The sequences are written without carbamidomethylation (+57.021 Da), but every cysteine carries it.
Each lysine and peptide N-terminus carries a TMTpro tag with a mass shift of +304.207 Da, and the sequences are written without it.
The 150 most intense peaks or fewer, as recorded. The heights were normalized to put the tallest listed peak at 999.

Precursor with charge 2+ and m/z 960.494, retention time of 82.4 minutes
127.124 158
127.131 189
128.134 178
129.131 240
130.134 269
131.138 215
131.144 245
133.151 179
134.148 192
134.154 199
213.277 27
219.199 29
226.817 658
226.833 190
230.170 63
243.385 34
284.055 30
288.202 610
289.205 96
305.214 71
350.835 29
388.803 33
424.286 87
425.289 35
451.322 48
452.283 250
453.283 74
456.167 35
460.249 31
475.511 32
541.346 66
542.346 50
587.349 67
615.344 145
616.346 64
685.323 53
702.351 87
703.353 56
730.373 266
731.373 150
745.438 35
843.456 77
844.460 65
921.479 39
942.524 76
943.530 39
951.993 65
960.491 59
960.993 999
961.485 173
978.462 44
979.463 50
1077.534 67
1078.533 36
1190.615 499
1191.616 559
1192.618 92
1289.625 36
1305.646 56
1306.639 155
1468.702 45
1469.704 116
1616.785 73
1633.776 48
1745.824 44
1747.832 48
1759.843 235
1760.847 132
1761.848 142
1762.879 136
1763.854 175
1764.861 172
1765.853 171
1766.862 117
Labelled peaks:
127.124,tag reporter
127.131,tag reporter
128.134,tag reporter
129.131,tag reporter
130.134,tag reporter
131.138,tag reporter
131.144,tag reporter
133.151,tag reporter
134.148,tag reporter
134.154,tag reporter
288.202,y2
289.205,y2 iso1
305.214,intact tag
424.286,a1
425.289,a1 iso1
452.283,b1
453.283,b1 iso1
460.249,y4
587.349,a2
615.344,b2
616.346,b2 iso1
685.323,y6-NH3
702.351,y6
703.353,y6 iso1
730.373,b3
731.373,b3 iso1
843.456,b4
844.460,b4 iso1
942.524,b5
943.530,b5 iso1
960.491,parent++
978.462,y8
979.463,y8 iso1
1077.534,y9
1078.533,y9 iso1
1190.615,y10
1191.616,y10 iso1
1192.618,y10 iso2
1305.646,y11
1468.702,y12
Proposed sequence: FYN[Deamidated]LVFENQGDLR (99%)
PTMs: deamidation on N3; Chemical formula: C82[13C]7H131N19[15N]2O26; Calculated monoisotopic mass: 1918.9750 Da; Share of listed intensity explained: 57%; Backbone bonds with an ion: 8 of 12; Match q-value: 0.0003; From protein: Disulfide interchange protein (Bd0789, Q6MPQ8); Taxon: Bdellovibrio bacteriovorus; Observed mass: 1918.973 Da; Stretches of unproven order: F6-E7, N8-Q9, G10-D11, L12-R13

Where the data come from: Proteins were proteolysed with trypsin. Analysis was carried out on Orbitrap Fusion Lumos.